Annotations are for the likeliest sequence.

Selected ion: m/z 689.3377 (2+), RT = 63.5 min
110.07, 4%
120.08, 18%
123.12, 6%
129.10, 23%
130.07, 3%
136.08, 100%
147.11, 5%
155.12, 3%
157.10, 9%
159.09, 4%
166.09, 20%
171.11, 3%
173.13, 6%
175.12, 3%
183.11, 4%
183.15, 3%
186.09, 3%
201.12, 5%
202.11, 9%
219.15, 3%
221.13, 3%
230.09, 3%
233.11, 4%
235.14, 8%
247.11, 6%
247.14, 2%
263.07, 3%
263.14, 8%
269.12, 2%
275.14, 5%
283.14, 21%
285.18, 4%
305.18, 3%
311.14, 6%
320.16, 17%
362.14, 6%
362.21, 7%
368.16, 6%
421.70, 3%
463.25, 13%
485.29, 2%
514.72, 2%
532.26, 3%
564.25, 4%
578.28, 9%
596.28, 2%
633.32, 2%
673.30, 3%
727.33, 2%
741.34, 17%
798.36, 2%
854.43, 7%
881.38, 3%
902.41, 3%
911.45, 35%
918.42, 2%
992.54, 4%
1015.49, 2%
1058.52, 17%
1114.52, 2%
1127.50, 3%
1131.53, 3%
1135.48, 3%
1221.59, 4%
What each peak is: 147.11 [y1] | 305.18 [y3] | 362.21 [y4] | 463.25 [y5] | 578.28 [y6] | 741.34 [y7] | 854.43 [y8] | 911.45 [y9] | 1058.52 [y10] | 1221.59 [y11] | 157.10 [b2] | 320.16 [b3] | 201.12 [y2-NH3] | 129.10 [a2] | 171.11 [int. GL] | 235.14 [int. VY-CO] | 263.14 [int. VY] | 283.14 [int. YF-CO] | 311.14 [int. YF] | 368.16 [int. YFG] | 120.08 [imm(F)] | 136.08 [imm(Y)]
Suggested sequence: GVYFGLYDTGSAK
P(correct): 99%
Formula: C64H92N14O20; Intensity explained: 68%; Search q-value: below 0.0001; Protein match: ADP/ATP translocase (Esi_0211_0009, D7FR66); Location: 190-202; Protein's organism: Ectocarpus siliculosus

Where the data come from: Sample organism: Ectocarpus siliculosus. Conditions of this sample: strain: Ec32; material: histones from isolated nuclei; extract: acid-extracted histones, SDS-PAGE gel band, protease digest. Enzyme: trypsin. Instrument: Q Exactive HF-X; fragmentation: HCD.